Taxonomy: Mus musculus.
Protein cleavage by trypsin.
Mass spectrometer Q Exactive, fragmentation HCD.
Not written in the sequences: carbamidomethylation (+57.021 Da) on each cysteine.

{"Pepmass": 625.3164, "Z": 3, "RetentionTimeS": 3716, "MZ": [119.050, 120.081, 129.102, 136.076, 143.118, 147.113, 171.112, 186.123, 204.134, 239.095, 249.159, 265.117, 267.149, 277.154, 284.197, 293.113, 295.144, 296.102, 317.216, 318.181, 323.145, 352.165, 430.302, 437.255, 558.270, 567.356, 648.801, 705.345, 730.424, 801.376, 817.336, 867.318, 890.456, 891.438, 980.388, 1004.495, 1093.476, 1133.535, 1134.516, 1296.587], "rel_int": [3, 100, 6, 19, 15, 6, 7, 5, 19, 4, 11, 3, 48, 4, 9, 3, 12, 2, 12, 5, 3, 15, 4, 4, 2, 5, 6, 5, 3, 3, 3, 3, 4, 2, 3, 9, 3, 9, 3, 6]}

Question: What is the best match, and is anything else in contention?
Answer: FFGILYENCYHILGK
Chance of being right: 0.99
Runners-up: -

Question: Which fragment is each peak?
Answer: Imm-F = 120.081; a2+ = 267.149; y2+ = 204.134; Imm-Y = 136.076; b3+ = 352.165; internal GI-CO = 143.118; y3+ = 317.216; b2+ = 295.144; internal LY-CO = 249.159; internal GIL = 284.197; y9+ = 1133.535; y8+ = 1004.495; internal GI = 171.112; y10+ = 1296.587; y1-H2O+ = 129.102; y1+ = 147.113; y10++ = 648.801; y11++ = 705.345; internal FGI = 318.181; y5+ = 567.356; y2-H2O+ = 186.123; y7+ = 890.456; y4+ = 430.302; internal LY = 277.154; internal YE = 293.113; internal YE-CO = 265.117; y6+ = 730.424; y9-H2O++ = 558.270

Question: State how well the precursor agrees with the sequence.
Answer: The m/z should be 625.3150 in theory, so the error is +2.2 ppm.

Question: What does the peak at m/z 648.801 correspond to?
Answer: Ion: y10++. m/z: 648.801. Corresponds to the last 10 residues (YENCYHILGK), charge 2+.